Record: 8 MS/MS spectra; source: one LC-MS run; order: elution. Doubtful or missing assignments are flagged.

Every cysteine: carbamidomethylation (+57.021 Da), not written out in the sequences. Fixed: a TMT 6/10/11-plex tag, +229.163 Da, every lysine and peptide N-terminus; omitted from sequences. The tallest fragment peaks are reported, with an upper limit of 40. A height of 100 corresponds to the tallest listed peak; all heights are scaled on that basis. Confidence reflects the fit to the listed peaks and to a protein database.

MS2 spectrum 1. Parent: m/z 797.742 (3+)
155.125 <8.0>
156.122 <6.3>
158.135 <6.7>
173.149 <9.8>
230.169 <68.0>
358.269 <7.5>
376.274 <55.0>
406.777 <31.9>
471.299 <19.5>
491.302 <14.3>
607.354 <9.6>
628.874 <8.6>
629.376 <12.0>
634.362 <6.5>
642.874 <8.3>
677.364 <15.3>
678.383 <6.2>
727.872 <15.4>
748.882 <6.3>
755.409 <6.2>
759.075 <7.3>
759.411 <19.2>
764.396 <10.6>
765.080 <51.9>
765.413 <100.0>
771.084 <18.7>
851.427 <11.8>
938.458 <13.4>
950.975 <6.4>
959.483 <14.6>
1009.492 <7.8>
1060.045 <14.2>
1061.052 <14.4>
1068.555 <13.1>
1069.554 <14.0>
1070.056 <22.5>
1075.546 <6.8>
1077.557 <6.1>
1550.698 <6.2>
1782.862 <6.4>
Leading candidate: RKS[Phospho]EAGSGAASSSGEDK
Estimated confidence: 99%
Close rivals: nothing close
Annotated peaks:
ion	m/z
y1	376.274
y2	491.302
y4	677.364
y5	764.396
y6	851.427
y7	938.458
y8	1009.492
y15-H3PO4	1550.698
b3-H3PO4²⁺	406.777
b4-H3PO4²⁺	471.299
b8-H3PO4²⁺	607.354
b9-H3PO4²⁺	642.874
b16-H3PO4²⁺	959.483
precursor-H3PO4³⁺	765.080
tag ion	230.169
precursor-H3PO4³⁺ 13C	765.413

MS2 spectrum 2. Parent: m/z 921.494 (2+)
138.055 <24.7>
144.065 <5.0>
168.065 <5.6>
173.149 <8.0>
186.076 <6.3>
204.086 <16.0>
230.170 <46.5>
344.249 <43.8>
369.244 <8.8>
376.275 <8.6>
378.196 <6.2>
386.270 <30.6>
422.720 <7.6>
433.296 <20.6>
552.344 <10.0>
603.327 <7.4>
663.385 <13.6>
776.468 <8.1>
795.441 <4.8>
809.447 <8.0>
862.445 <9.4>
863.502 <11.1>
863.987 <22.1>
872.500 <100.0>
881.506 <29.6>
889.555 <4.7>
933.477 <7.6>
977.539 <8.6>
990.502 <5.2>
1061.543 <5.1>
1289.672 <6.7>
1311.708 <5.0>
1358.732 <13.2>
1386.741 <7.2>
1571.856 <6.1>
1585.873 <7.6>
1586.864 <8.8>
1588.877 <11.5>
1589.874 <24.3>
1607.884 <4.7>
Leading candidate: RPS[Phospho]SSEIITEGK
Estimated confidence: 50%
Close rivals: RPSSS[Phospho]EIITEGK (25%); RPSS[Phospho]SEIITEGK (25%)
The peaks do not settle the modification site.
Annotated peaks under the best match:
ion	m/z
y1	376.275
y2	433.296
y4	663.385
y5	776.468
y6	889.555
b1	386.270
y11-H3PO4	1358.732
b3-H3PO4	552.344
b10-H3PO4	1311.708
precursor-H3PO4²⁺	872.500
tag ion	230.170

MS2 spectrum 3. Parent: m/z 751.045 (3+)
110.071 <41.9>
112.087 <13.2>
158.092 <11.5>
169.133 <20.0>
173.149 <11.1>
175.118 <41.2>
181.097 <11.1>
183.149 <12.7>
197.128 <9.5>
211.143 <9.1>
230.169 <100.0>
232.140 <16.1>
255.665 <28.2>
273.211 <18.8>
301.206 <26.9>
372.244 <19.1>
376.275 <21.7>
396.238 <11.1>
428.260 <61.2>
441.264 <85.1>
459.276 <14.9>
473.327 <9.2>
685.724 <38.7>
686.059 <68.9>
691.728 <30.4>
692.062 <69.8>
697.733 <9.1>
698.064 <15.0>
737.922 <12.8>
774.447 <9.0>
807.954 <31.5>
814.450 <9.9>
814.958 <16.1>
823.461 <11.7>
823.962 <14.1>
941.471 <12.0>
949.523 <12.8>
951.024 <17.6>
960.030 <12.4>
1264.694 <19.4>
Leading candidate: AAS[Phospho]PPRPLLSNASAT[Phospho]PVGR
Estimated confidence: 65%
Close rivals: AAS[Phospho]PPRPLLSNAS[Phospho]ATPVGR (20%); AAS[Phospho]PPRPLLS[Phospho]NASATPVGR (5%)
The peaks do not settle the modification site.
Annotated peaks under the best match:
ion	m/z
y1	175.118
y2	232.140
y4	428.260
b1	301.206
b2	372.244
y1-NH3	158.092
y10-H3PO4	941.471
y13-H3PO4	1264.694
y16-H3PO4²⁺	807.954
b3-H3PO4	441.264
b6-H3PO4²⁺	396.238
a1	273.211
R-NH3 immonium	112.087
tag ion	230.169

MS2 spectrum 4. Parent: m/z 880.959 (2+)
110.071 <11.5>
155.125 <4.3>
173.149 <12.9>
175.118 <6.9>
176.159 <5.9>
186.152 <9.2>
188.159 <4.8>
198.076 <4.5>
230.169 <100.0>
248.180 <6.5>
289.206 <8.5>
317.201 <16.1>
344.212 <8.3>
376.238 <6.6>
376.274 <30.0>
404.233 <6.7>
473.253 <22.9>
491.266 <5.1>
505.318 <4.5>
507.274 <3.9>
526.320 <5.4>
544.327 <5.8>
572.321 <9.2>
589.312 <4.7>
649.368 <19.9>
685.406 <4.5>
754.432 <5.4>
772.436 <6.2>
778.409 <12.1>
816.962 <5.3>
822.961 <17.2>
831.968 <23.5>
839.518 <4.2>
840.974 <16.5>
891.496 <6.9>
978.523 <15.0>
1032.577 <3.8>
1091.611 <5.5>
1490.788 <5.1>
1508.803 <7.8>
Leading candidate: SSS[Phospho]VLSLEGSEK
Estimated confidence: 98%
Close rivals: nothing close
Annotated peaks:
ion	m/z
y1	376.274
y2	505.318
y4	649.368
y5	778.409
y6	891.496
y7	978.523
y8	1091.611
b1	317.201
b2	404.233
b3-H3PO4	473.253
b4-H3PO4	572.321
b5-H3PO4	685.406
b6-H3PO4	772.436
a1	289.206
a2	376.238
precursor-H3PO4²⁺	831.968
tag ion	230.169

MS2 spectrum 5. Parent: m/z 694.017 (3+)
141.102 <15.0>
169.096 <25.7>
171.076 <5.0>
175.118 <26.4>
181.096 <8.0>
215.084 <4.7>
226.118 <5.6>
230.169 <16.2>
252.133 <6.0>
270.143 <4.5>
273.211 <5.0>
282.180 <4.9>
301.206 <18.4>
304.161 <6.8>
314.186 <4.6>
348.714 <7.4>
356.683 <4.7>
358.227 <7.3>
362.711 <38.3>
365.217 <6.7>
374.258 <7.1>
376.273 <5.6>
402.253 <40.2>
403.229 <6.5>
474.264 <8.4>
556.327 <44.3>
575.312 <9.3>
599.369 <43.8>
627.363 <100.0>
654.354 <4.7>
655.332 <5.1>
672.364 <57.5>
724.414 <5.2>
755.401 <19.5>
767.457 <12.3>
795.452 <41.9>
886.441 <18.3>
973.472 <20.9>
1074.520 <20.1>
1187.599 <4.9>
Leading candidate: ATPGAPALTSMT[Phospho]PTAVER
Estimated confidence: 98%
Close rivals: nothing close
Annotated peaks:
ion	m/z
y1	175.118
y2	304.161
y3	403.229
y4	474.264
y5	575.312
y6	672.364
b1	301.206
b2	402.253
b4	556.327
b5	627.363
b6	724.414
b7	795.452
y6-H2O	654.354
y6-NH3	655.332
y7-H3PO4	755.401
y8-H3PO4	886.441
y9-H3PO4	973.472
y10-H3PO4	1074.520
y11-H3PO4	1187.599
a1	273.211
a2	374.258
a5	599.369
a7	767.457
int. AP-CO	141.102
int. AP	169.096
int. PGA	226.118
int. PTA-H2O	252.133
int. PTA	270.143
int. PAL	282.180
tag ion	230.169

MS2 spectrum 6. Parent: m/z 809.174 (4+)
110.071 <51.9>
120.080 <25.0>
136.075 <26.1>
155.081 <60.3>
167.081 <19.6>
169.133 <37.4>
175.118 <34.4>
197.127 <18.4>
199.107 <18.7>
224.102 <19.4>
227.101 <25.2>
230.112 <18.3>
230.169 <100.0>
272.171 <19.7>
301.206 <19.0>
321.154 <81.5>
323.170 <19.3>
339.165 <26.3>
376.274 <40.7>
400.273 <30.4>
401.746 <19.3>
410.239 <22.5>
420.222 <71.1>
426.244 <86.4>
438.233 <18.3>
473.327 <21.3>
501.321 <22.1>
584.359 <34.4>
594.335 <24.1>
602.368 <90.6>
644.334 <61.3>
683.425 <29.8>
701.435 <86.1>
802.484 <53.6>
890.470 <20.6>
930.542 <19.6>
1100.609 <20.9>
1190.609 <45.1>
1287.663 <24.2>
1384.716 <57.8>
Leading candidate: AVTTVTQSTPVPGPSVPPPEELQVS[Phospho]PGPR
Estimated confidence: 99%
Close rivals: nothing close
Annotated peaks:
ion	m/z
y1	175.118
y2	272.171
y4	426.244
b1	301.206
b2	400.273
b3	501.321
b4	602.368
b5	701.435
b6	802.484
b7	930.542
y6-H3PO4	594.335
y11-H3PO4	1190.609
y12-H3PO4	1287.663
y12-H3PO4²⁺	644.334
y13-H3PO4	1384.716
b4-H2O	584.359
b5-H2O	683.425
b9-H2O	1100.609
a3	473.327
int. PG	155.081
int. PV-CO	169.133
int. PV	197.127
int. TP	199.107
int. PE	227.101
int. TQ	230.112
int. PGPS	339.165
int. PGPSV	438.233
tag ion	230.169

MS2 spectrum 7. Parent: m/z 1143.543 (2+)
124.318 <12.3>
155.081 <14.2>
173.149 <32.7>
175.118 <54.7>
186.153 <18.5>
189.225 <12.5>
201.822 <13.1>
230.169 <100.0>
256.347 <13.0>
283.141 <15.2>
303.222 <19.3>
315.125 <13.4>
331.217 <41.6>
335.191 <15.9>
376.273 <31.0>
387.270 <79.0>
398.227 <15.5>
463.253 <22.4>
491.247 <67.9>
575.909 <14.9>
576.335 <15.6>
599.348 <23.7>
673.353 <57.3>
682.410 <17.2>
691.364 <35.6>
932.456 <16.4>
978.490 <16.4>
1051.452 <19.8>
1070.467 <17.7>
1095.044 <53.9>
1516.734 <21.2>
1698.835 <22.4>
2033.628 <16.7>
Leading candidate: TCLSPGSS[Phospho]EMSLQPDLVR
Estimated confidence: 45%
Close rivals: TCLSPGSSEMS[Phospho]LQPDLVR (35%); TCLSPGS[Phospho]SEMSLQPDLVR (10%)
The peaks do not settle the modification site.
Annotated peaks under the best match:
ion	m/z
y1	175.118
y3	387.270
y5	599.348
b1	331.217
b2	491.247
b4	691.364
b4-H2O	673.353
a1	303.222
a2	463.253
a3	576.335
int. PG	155.081
tag ion	230.169

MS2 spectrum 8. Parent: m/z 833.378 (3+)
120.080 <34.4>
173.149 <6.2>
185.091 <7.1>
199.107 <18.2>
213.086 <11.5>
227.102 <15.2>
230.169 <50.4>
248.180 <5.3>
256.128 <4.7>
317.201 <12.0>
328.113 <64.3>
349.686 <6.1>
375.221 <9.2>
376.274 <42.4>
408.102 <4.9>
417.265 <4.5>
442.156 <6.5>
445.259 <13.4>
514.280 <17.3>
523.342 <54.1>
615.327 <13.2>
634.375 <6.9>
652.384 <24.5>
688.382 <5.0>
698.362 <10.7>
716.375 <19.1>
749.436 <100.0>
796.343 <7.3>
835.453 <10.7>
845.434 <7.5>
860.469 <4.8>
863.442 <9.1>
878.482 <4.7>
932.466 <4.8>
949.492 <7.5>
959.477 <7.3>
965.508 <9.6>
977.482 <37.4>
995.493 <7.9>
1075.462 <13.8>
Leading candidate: SQS[Phospho]TTFNPDDMSEPEFK
Estimated confidence: 80%
Close rivals: SQST[Phospho]TFNPDDMSEPEFK (10%); SQSTT[Phospho]FNPDDMSEPEFK (5%)
The peaks do not settle the modification site.
Annotated peaks under the best match:
ion	m/z
y1	376.274
y2	523.342
y3	652.384
y4	749.436
y4²⁺	375.221
y5	878.482
y6	965.508
b1	317.201
b2	445.259
b7	1075.462
y3-H2O	634.375
y5-H2O	860.469
b3-H3PO4	514.280
b4-H3PO4	615.327
b5-H3PO4	716.375
b5-H2O	796.343
b6-H3PO4	863.442
b7-H3PO4	977.482
a2	417.265
int. PD-CO	185.091
int. EP-CO	199.107
int. PD	213.086
int. EP	227.102
int. PDD	328.113
int. NPDD	442.156
F immonium	120.080
tag ion	230.169

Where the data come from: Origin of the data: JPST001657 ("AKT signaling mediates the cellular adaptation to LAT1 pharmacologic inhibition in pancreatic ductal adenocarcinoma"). The sample material stems from Homo sapiens. Cell lysates digested, labelled with tandem mass tags, phosphopeptides enriched by immobilized metal affinity chromatography (stepwise elution fractions); LC-MS/MS on a Q Exactive with MS2-based TMT quantitation. The sample was digested using trypsin. Data acquired on Q Exactive.